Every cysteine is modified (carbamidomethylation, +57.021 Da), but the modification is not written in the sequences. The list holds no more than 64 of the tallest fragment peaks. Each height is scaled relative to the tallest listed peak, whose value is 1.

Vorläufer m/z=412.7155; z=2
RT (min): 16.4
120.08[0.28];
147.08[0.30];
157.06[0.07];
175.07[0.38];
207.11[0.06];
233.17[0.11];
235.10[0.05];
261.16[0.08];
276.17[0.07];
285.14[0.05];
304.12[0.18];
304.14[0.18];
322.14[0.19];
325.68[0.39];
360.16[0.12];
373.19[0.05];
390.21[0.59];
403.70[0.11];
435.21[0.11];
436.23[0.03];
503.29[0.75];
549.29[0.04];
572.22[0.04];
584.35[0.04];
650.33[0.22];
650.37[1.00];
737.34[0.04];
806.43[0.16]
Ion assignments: 276.17: y2 | 390.21: y3 | 503.29: y4 | 650.37: y5 | 325.68: y5 2+ | 175.07: b2 | 322.14: b3 | 650.33: b6 | 373.19: y3-NH3 | 157.06: b2-H2O | 304.14: b3-H2O | 147.08: a2 | 403.70: precursor-H2O 2+ | 233.17: internal FI-CO | 261.16: internal FI | 120.08: imm. F
Best match: SSFINTR
Certainty: firm, 99%
Modifications: none; Calculated mass: 823.4188 Da; Mass error: -2.9 ppm; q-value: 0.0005; Precursor neutral mass: 823.416 Da; Order not fixed by the main ion series: none

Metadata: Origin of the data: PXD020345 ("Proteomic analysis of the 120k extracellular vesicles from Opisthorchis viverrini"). Species of origin: Opisthorchis viverrini. Sample details: material: 120k extracellular vesicles from adult worm excretory/secretory products; medium: RPMI 1640 with 1% glucose; extract: intravesicular cargo proteins (sonication release); fraction: gel slice 3. Enzyme used for proteolysis: trypsin. The experiment used TripleTOF 6600 as its mass spectrometer.